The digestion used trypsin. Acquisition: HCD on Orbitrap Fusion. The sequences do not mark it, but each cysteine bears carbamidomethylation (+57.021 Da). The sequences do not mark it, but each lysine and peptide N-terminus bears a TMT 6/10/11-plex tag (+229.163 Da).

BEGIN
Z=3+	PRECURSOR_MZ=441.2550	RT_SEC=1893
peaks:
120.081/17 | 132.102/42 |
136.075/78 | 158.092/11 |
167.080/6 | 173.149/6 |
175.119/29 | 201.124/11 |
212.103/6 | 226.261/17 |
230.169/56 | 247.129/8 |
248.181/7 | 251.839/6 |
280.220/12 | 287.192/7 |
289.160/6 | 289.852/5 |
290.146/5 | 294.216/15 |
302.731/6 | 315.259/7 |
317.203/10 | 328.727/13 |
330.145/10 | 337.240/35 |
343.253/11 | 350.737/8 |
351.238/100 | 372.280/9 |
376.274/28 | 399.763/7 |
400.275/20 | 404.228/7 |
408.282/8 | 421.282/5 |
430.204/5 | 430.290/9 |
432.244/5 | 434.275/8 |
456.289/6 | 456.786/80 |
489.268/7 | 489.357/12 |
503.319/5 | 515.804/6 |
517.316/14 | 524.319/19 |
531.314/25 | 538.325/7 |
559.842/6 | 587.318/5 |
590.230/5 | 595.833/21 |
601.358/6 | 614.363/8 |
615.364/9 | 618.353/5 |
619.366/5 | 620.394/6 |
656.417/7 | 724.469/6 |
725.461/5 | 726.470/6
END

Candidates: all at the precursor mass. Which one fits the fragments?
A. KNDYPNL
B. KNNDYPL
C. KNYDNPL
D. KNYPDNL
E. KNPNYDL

E fits best.

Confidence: 99%
Fragment assignments: 132.102: y1 | 247.129: y2 | 294.216: b1++ | 351.238: b2++ | 399.763: b3++ | 456.786: b4++ | 538.325: b5++ | 595.833: b6++ | 587.318: b6-NH3++ | 136.075: Y immonium | 230.169: whole tag